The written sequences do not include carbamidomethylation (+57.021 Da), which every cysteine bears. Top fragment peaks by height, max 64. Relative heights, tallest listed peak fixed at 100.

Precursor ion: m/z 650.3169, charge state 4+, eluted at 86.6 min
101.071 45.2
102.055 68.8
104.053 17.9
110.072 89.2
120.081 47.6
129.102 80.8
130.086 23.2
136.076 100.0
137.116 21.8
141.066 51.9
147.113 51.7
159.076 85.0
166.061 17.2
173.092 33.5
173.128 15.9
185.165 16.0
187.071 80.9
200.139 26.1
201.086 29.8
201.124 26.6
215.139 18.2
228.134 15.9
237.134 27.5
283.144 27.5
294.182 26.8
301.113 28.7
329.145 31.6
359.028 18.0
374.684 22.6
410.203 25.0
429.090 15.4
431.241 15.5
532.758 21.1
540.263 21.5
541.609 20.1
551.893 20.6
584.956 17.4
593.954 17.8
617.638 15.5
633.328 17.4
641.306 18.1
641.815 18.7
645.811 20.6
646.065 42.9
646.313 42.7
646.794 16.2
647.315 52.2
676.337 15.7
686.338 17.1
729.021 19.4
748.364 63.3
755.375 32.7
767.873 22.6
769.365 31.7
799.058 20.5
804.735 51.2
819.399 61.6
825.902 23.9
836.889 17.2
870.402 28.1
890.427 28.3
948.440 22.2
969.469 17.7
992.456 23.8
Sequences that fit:
#1 GENLEHLRN(deam)KTEDLEATSEHFK: 0.95
Calculated monoisotopic mass: 2597.2358 Da; From protein: Vesicle-associated membrane protein 8 (VAMP8, Q9BV40); Taxon: Homo sapiens; Precursor neutral mass: 2597.238 Da; Residues the ladder does not order: G1-E2, E5-N9, K10-D13, S18-E19
Ion assignments: 102.055 [imm. E] | 110.072 [imm. H] | 120.081 [imm. F] | 129.102 [y1-H2O] | 130.086 [y1-NH3] | 147.113 [y1] | 159.076 [a2] | 173.092 [int AT] | 187.071 [b2] | 200.139 [int NL-CO] | 201.086 [int EA] | 228.134 [int NL] | 294.182 [y2] | 301.113 [b3] | 374.684 [y6++] | 410.203 [y7++] | 431.241 [y3] | 532.758 [b9++] | 593.954 [b15+++] | 617.638 [b16+++] | 645.811 [prec-H2O++++] | 646.065 [prec-NH3++++] | 646.313 [prec-NH3++++ isotope] | 647.315 [y5] | 729.021 [y18+++] | 748.364 [y6] | 767.873 [y13++] | 769.365 [b13++] | 804.735 [y20+++] | 819.399 [y7] | 825.902 [b14++] | 890.427 [b15++] | 948.440 [y8]

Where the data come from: The sample was prepared from Homo sapiens. The digesting enzyme was trypsin. The data were collected using HCD fragmentation.